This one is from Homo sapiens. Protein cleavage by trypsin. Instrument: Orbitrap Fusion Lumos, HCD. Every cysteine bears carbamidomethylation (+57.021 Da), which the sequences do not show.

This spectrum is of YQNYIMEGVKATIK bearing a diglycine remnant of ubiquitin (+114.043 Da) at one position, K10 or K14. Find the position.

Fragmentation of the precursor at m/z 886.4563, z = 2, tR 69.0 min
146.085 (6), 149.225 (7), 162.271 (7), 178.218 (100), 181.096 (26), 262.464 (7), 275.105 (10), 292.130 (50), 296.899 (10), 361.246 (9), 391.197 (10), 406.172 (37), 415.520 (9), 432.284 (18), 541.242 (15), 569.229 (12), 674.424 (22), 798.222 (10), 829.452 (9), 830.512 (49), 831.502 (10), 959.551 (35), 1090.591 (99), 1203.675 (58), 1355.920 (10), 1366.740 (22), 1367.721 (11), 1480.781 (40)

The evidence from y3 at 361.246 and y4 at 432.284 fits K10 and not K14. The site turns out to be K10: YQNYIMEGVK[GG]ATIK.

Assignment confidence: confident
Annotated peaks:
  361.246 y3
  432.284 y4
  674.424 y5
  830.512 y7
  959.551 y8
  1090.591 y9
  1203.675 y10
  1366.740 y11
  1480.781 y12
  292.130 b2
  406.172 b3
  569.229 b4
  275.105 b2-NH3
  541.242 a4
  391.197 int(NYI)